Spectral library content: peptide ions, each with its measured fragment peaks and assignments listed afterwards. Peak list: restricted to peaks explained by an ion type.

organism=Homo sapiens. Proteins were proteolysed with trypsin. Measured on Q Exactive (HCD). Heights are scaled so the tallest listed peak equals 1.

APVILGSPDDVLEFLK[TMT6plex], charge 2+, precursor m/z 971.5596
<peak mz="120.0812" i="0.02"/> <Imm-F>
<peak mz="141.1026" i="0.20"/> <a2>
<peak mz="169.0974" i="0.68"/> <b2>
<peak mz="169.1338" i="0.34"/> <int. PV-28>
<peak mz="185.0923" i="0.02"/> <int. SP>
<peak mz="185.1654" i="0.05"/> <int. VI-28>
<peak mz="197.1290" i="0.50"/> <int. PV>
<peak mz="199.1809" i="0.06"/> <int. IL-28>
<peak mz="213.0874" i="0.06"/> <int. PD>
<peak mz="213.1603" i="0.05"/> <int. VI>
<peak mz="227.1756" i="0.08"/> <int. IL>
<peak mz="230.1706" i="0.36"/> <whole tag>
<peak mz="240.1711" i="0.11"/> <a3>
<peak mz="243.1345" i="0.03"/> <int. LE>
<peak mz="250.1553" i="0.13"/> <b3-18>
<peak mz="268.1659" i="1.00"/> <b3>
<peak mz="284.1975" i="0.03"/> <int. ILG>
<peak mz="310.2131" i="0.43"/> <int. PVI>
<peak mz="328.1145" i="0.30"/> <int. PDD>
<peak mz="342.2044" i="0.02"/> <int. VLE>
<peak mz="353.2553" i="0.37"/> <a4>
<peak mz="376.2763" i="0.65"/> <y1>
<peak mz="381.2501" i="0.44"/> <b4>
<peak mz="415.1459" i="0.02"/> <int. SPDD>
<peak mz="423.2977" i="0.11"/> <int. PVIL>
<peak mz="427.1825" i="0.11"/> <int. PDDV>
<peak mz="457.2314" i="0.01"/> <int. DVLE>
<peak mz="466.3392" i="0.11"/> <a5>
<peak mz="480.3177" i="0.02"/> <int. PVILG>
<peak mz="489.3607" i="0.40"/> <y2>
<peak mz="494.3345" i="0.02"/> <b5>
<peak mz="523.3596" i="0.02"/> <a6>
<peak mz="540.2682" i="0.05"/> <int. PDDVL>
<peak mz="551.3550" i="0.04"/> <b6>
<peak mz="567.3510" i="0.01"/> <int. PVILGS>
<peak mz="636.4294" i="0.58"/> <y3>
<peak mz="669.3102" i="0.05"/> <int. PDDVLE>
<peak mz="747.4608" i="0.05"/> <y4-18>
<peak mz="765.4721" i="0.41"/> <y4>
<peak mz="878.5569" i="0.31"/> <y5>
<peak mz="977.6267" i="0.17"/> <y6>
<peak mz="1092.6488" i="0.12"/> <y7>
<peak mz="1207.6781" i="0.04"/> <y8>
<peak mz="1304.7317" i="0.36"/> <y9>
<peak mz="1391.7645" i="0.11"/> <y10>
<peak mz="1430.7795" i="0.02"/> <y11-18>
<peak mz="1448.7867" i="0.29"/> <y11>
<peak mz="1544.8523" i="0.02"/> <y12-17>
<peak mz="1561.8713" i="0.09"/> <y12>
<peak mz="1674.9542" i="0.04"/> <y13>
Certainty: confident

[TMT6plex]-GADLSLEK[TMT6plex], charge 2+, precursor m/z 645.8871
<peak mz="201.1236" i="0.02"/> <int. LS>
<peak mz="230.1702" i="0.89"/> <whole tag>
<peak mz="259.1969" i="0.03"/> <a1>
<peak mz="287.1918" i="0.16"/> <b1>
<peak mz="330.2341" i="0.12"/> <a2>
<peak mz="358.2284" i="0.13"/> <b2>
<peak mz="376.2755" i="0.51"/> <y1>
<peak mz="473.2559" i="1.00"/> <b3>
<peak mz="487.3078" i="0.03"/> <y2-18>
<peak mz="505.3174" i="0.23"/> <y2>
<peak mz="586.3400" i="0.22"/> <b4>
<peak mz="618.4025" i="0.08"/> <y3>
<peak mz="636.8827" i="0.08"/> <parent-18^2>
<peak mz="655.3615" i="0.04"/> <b5-18>
<peak mz="673.3710" i="0.33"/> <b5>
<peak mz="705.4362" i="0.21"/> <y4>
<peak mz="758.4569" i="0.08"/> <a6>
<peak mz="786.4564" i="0.18"/> <b6>
<peak mz="818.5185" i="0.35"/> <y5>
<peak mz="887.5089" i="0.03"/> <a7>
<peak mz="915.4966" i="0.16"/> <b7>
<peak mz="1004.5887" i="0.03"/> <y7>
Certainty: confident

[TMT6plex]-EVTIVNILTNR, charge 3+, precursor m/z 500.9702
<peak mz="158.0925" i="0.07"/> <y1-17>
<peak mz="175.1190" i="0.20"/> <y1>
<peak mz="187.1441" i="0.03"/> <int. TI-28>
<peak mz="199.1807" i="0.02"/> <int. IL-28>
<peak mz="200.1395" i="0.15"/> <int. NI-28>
<peak mz="214.1188" i="0.09"/> <int. VN>
<peak mz="215.1392" i="0.03"/> <int. TI>
<peak mz="216.0980" i="0.03"/> <int. TN>
<peak mz="227.1753" i="0.02"/> <int. IL>
<peak mz="228.1344" i="0.06"/> <int. NI>
<peak mz="230.1703" i="0.10"/> <whole tag>
<peak mz="272.1354" i="0.13"/> <y2-17>
<peak mz="289.1619" i="0.06"/> <y2>
<peak mz="331.2182" i="0.06"/> <a1>
<peak mz="341.2188" i="0.01"/> <int. NIL>
<peak mz="359.2127" i="0.27"/> <b1>
<peak mz="373.1829" i="0.08"/> <y3-17>
<peak mz="390.2095" i="0.37"/> <y3>
<peak mz="430.2862" i="0.08"/> <a2>
<peak mz="458.2813" i="0.37"/> <b2>
<peak mz="485.2822" i="0.04"/> <y4-18>
<peak mz="486.2659" i="0.06"/> <y4-17>
<peak mz="503.2937" i="0.60"/> <y4>
<peak mz="531.3354" i="0.08"/> <a3>
<peak mz="541.3184" i="0.38"/> <b3-18>
<peak mz="559.3290" i="1.00"/> <b3>
<peak mz="616.3779" i="0.19"/> <y5>
<peak mz="644.4180" i="0.14"/> <a4>
<peak mz="654.4026" i="0.17"/> <b4-18>
<peak mz="672.4130" i="0.60"/> <b4>
<peak mz="713.3943" i="0.07"/> <y6-17>
<peak mz="730.4203" i="0.36"/> <y6>
<peak mz="743.4857" i="0.02"/> <a5>
<peak mz="771.4819" i="0.22"/> <b5>
<peak mz="812.4612" i="0.06"/> <y7-17>
<peak mz="829.4891" i="0.06"/> <y7>
<peak mz="857.5351" i="0.01"/> <a6>
<peak mz="885.5244" i="0.16"/> <b6>
Certainty: confident